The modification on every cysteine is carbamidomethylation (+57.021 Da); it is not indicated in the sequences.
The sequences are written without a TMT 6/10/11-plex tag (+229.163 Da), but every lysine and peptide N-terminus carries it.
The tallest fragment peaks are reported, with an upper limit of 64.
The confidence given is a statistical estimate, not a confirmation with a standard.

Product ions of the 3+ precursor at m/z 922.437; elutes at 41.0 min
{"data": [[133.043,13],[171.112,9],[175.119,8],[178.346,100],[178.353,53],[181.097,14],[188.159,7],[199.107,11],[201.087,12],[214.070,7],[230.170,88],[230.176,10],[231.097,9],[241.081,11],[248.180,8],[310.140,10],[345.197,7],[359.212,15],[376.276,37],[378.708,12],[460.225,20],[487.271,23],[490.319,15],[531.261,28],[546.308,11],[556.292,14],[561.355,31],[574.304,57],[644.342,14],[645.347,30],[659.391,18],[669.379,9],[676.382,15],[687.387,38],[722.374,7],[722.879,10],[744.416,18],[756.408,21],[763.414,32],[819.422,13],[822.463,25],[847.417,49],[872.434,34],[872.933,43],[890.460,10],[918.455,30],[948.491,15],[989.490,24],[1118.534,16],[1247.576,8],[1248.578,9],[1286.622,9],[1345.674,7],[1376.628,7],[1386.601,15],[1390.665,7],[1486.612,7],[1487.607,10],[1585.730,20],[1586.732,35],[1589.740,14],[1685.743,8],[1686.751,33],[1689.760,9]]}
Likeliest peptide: EQSICAAEEQPTEDGQSDANK - 0.99
PTMs: only the fixed ones | Calculated mass: 2764.2863 Da | Backbone bonds with an ion: 16 of 20 | Source protein: Translocation protein SEC63 homolog (Sec63, Q8VHE0) | Species: Mus musculus | Precursor neutral mass: 2764.289 Da | Order not fixed by the main ion series: P11-D14, G15-Q16
Interpreted peaks:
imm C(cam)	133.043
whole tag	230.170
b1	359.212
y1	376.276
b2	487.271
y2	490.319
a3	546.308
b3-H2O	556.292
y3	561.355
b3	574.304
a4	659.391
b4-H2O	669.379
y4	676.382
b4	687.387
y5	763.414
a5	819.422
b5	847.417
a6	890.460
b6	918.455
y7	948.491
b7	989.490
b8	1118.534
b9	1247.576
b9 isotope	1248.578
y11	1390.665
b13-NH3	1685.743

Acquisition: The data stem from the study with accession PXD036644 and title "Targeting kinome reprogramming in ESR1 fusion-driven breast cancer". Organisms in this study: Homo sapiens and Mus musculus. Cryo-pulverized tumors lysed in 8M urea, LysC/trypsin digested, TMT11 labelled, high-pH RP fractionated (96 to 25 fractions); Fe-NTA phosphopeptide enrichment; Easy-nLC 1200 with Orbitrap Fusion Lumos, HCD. The protein sample was treated with trypsin for digestion. Acquired with HCD fragmentation.